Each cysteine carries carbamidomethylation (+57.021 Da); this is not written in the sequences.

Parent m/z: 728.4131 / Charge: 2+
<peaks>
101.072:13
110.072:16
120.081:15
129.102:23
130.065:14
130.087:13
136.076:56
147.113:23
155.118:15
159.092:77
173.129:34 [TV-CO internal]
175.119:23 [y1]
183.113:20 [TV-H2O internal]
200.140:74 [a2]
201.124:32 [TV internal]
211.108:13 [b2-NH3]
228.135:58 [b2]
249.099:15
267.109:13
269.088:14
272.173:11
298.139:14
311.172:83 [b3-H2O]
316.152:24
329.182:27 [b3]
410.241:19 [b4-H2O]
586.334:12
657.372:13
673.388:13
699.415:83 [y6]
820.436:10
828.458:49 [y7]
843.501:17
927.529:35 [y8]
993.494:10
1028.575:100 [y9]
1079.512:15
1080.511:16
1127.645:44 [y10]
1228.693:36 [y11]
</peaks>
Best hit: NLTVTVEPNITVR
ID confidence: very strong, 99%
Alternatives: none found
Calculated monoisotopic mass: 1454.8093 Da; Intensity explained: 61%; Bond coverage: 7 of 12; Measured neutral mass: 1454.812 Da; Residues the ladder does not order: N1-L2, P8-V12

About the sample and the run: The runs appear to be proteomic (1 µg total) injections of what may be sand samples, possibly extracted with acetic acid. They fall into two groups (e1 and e2) with three runs each. The sample was digested using trypsin. Peptide fragmentation: HCD.